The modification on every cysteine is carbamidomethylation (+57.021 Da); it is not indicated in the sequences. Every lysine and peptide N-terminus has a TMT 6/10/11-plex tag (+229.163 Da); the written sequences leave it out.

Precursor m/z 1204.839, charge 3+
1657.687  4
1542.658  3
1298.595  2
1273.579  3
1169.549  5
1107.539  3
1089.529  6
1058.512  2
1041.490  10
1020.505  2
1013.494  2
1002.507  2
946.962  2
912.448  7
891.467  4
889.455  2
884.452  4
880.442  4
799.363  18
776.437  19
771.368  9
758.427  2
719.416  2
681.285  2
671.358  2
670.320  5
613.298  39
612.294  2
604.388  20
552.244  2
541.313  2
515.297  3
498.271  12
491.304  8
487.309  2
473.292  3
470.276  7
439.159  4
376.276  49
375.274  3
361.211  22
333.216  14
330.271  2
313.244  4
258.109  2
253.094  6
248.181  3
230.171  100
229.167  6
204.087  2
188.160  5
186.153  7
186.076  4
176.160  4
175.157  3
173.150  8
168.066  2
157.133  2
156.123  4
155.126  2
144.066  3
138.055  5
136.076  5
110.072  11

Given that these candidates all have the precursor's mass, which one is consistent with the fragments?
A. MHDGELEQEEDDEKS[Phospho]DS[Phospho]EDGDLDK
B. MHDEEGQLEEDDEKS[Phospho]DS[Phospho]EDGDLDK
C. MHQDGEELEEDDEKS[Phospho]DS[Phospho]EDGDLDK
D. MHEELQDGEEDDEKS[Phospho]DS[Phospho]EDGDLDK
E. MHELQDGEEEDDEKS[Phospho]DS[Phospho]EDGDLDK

MHDGELEQEEDDEKS[Phospho]DS[Phospho]EDGDLDK, choice A.

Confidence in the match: 99%
Explained peaks: 376.276 -> y1; 491.304 -> y2; 604.388 -> y3; 719.416 -> y4; 776.437 -> y5; 891.467 -> y6; 1020.505 -> y7; 361.211 -> b1; 498.271 -> b2; 613.298 -> b3; 670.320 -> b4; 799.363 -> b5; 912.448 -> b6; 1041.490 -> b7; 1169.549 -> b8; 1298.595 -> b9; 1542.658 -> b11; 1657.687 -> b12; 473.292 -> y2-H2O; 758.427 -> y5-H2O; 1089.529 -> y8-H3PO4; 333.216 -> a1; 470.276 -> a2; 771.368 -> a5; 884.452 -> a6; 1013.494 -> a7; 253.094 -> internal HD; 258.109 -> internal EQ; 439.159 -> internal HDGE; 487.309 -> internal EK; 110.072 -> H immonium; 230.171 -> cleaved tag